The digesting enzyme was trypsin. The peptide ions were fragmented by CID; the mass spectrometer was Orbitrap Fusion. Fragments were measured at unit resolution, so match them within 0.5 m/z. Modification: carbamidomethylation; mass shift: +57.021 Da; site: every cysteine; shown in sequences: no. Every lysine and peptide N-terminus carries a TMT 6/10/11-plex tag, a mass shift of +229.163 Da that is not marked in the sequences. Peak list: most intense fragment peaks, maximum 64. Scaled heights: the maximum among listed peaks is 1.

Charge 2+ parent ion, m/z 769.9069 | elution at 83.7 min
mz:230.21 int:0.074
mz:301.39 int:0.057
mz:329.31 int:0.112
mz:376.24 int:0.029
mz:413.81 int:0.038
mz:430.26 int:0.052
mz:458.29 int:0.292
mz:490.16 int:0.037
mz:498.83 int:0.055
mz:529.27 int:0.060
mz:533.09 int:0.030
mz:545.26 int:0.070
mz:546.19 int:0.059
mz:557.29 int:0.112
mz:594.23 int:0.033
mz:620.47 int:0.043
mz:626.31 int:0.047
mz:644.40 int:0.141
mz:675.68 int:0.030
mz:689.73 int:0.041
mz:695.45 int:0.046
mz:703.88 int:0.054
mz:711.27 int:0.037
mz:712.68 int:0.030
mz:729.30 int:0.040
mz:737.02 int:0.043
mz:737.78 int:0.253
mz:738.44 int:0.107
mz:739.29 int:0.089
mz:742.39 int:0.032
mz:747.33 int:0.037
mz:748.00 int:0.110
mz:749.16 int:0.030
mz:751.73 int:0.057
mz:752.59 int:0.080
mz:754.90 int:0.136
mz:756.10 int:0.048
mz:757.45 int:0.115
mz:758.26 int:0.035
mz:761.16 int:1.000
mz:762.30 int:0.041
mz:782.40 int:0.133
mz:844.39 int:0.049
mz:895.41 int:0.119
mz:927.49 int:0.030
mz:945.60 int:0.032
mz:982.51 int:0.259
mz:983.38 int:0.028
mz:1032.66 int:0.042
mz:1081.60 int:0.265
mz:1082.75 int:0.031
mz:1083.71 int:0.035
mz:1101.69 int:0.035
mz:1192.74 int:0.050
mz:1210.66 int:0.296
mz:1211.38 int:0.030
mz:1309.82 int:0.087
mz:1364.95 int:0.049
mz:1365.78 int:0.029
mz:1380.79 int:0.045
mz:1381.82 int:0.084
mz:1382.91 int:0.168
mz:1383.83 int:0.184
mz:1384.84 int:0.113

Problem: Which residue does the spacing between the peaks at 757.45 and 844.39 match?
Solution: The step is 86.94; serine (S) has residue mass 87.03 and matches it.

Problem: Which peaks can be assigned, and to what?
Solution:
* 594.23 = y5
* 695.45 = y6
* 782.40 = y7
* 895.41 = y8
* 982.51 = y9
* 1081.60 = y10
* 1210.66 = y11
* 329.31 = b1
* 458.29 = b2
* 557.29 = b3
* 644.40 = b4
* 757.45 = b5
* 844.39 = b6
* 945.60 = b7
* 1032.66 = b8
* 490.16 = y4-NH3
* 626.31 = b4-H2O
* 927.49 = b7-H2O
* 1101.69 = b9-H2O
* 301.39 = a1
* 430.26 = a2
* 761.16 = prec-H2O^2
* 758.26 = b5 iso1
* 983.38 = y9 iso1
* 1082.75 = y10 iso1

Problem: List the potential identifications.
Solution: VEVSLSTSSMNR
Confidence: 0.99

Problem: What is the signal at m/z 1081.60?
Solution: Ion y10 is the peak at m/z 1081.60: the last 10 residues (VSLSTSSMNR), charge 1+.